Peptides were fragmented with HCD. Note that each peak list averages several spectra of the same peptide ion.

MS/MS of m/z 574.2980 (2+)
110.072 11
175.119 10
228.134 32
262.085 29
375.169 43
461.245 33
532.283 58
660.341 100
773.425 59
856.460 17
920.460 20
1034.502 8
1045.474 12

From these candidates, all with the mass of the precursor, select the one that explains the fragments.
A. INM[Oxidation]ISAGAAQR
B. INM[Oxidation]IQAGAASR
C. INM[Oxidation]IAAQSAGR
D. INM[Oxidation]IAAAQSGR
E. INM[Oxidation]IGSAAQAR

Answer: B (INM[Oxidation]IQAGAASR).

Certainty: almost certain
Peak labels:
175.12,y1
228.13,b2
262.09,internal NM[Oxidation]
375.17,b3
461.25,y5
532.28,y6
660.34,y7
773.43,y8
856.46,y9-CH4SO
920.46,y9
1034.50,y10